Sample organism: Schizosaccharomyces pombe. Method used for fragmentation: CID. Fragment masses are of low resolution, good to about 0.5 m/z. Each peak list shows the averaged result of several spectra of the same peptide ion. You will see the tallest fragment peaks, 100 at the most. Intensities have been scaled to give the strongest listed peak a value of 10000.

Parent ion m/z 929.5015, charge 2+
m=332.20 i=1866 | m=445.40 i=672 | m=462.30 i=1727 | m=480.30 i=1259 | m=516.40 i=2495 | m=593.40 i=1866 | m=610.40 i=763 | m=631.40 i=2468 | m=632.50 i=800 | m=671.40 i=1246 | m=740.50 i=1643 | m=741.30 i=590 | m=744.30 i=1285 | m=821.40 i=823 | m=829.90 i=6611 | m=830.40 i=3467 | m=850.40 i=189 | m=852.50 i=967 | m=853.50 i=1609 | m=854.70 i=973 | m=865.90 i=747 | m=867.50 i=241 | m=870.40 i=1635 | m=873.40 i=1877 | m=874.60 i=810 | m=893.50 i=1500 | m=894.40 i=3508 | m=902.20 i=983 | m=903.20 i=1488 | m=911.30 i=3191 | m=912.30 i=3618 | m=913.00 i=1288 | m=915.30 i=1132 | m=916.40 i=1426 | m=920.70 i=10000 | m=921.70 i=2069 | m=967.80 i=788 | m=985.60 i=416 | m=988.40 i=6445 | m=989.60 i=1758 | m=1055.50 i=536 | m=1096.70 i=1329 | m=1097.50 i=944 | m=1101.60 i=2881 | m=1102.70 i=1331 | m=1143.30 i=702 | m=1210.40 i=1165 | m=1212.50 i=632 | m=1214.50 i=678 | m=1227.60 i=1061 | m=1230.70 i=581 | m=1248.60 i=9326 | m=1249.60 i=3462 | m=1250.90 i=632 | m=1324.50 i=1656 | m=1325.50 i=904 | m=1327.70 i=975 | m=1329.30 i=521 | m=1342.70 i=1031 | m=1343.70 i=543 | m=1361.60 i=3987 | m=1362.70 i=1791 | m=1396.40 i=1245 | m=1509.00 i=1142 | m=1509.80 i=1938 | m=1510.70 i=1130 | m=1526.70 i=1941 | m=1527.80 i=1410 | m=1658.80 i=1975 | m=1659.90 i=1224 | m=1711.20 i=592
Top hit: QAPSIIFIDELDAIGQK
How sure: high
Modified residues: none; Calculated mass: 1856.9884 Da; Intensity explained: 67%; Protein match: ATP-dependent zinc metalloprotease YME1 homolog (SPCC965.04c, O59824); Location: 358-374; Protein's organism: Schizosaccharomyces pombe; Order not shown by the fragments: P3-I5, G15-K17
Explained peaks:
mz,ion
332.20,y3
445.40,y4
516.40,y5
631.40,y6
744.30,y7
873.40,y8
988.40,y9
1101.60,y10
1248.60,y11
1361.60,y12
1658.80,y15
829.90,y15^2
865.90,y16^2
610.40,b6
870.40,b8
985.60,b9
1227.60,b11
1342.70,b12
1526.70,b14
1230.70,y11-H2O
480.30,b5-NH3
593.40,b6-NH3
740.50,b7-NH3
852.50,b8-H2O
853.50,b8-NH3
1324.50,b12-H2O
1509.80,b14-NH3
920.70,parent-H2O^2
632.50,y6+i
874.60,y8+i
989.60,y9+i
1102.70,y10+i
1249.60,y11+i
1325.50,b12-H2O+i
1362.70,y12+i
1510.70,b14-NH3+i
1527.80,b14+i
1659.90,y15+i